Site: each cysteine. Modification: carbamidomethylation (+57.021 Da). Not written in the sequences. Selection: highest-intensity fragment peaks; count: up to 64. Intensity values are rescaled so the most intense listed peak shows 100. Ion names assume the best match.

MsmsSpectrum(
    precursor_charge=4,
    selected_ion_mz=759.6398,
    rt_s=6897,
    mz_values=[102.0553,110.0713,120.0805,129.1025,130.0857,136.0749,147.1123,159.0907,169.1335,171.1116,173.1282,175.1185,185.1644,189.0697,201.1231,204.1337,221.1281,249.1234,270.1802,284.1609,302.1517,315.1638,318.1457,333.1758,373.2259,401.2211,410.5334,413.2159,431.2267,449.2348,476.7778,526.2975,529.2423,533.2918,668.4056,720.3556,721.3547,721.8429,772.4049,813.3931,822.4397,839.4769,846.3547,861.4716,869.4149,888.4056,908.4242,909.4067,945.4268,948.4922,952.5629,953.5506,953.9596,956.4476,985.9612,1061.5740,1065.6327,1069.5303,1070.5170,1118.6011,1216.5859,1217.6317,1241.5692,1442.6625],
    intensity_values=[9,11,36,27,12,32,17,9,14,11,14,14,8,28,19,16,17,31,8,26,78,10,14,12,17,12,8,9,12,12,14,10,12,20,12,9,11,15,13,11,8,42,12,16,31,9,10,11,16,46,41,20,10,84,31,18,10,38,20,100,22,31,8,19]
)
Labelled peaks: 147.1123 y1, 413.2159 y3, 526.2975 y4, 846.3547 y6, 945.4268 y7, 1216.5859 y10, 1442.6625 y12, 721.8429 y12++, 985.9612 y17++, 668.4056 b6, 839.4769 b8, 952.5629 b9, 476.7778 b9++, 1065.6327 b10, 129.1025 y1-H2O, 130.0857 y1-NH3, 953.9596 y17-CH4SO++, 822.4397 b8-NH3, 529.2423 internal-PVGQM(ox), 102.0553 imm E, 110.0713 imm H
Best hit: KANLQIGNILPVGQM(ox)PEGTIVCCLEHK
P(correct): 90%
Other contenders: -
Modified residues: oxidation on M15 | Formula: C130H219N37O40S3 | Explained intensity: 27% | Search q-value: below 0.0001 | Protein match: Large ribosomal subunit protein uL2 (DPMN_139097, A0A9D4G8E8) | Protein positions: 93-119 | Measured neutral mass: 3034.530 Da | Residues whose order the peaks leave open: K1-I6, G7-N8, P11-M15, P16-E17, G18-I20, E25-H26
Another precursor seems to contribute: MGLVGLSNTLSLEGK (2+), giving 189.0697 b2, 204.1337 y2, 302.1517 b3, 333.1758 y3, 401.2211 b4, 533.2918 y5, 772.4049 b8, 861.4716 y8, 948.4922 y9, 1118.6011 y11

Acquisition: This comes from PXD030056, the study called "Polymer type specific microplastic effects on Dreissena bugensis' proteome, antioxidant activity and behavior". The sample derives from Dreissena rostriformis bugensis. Recorded for this sample: material: digestive gland. Peptides were generated by digestion with trypsin. Spectra were acquired on Q Exactive HF-X.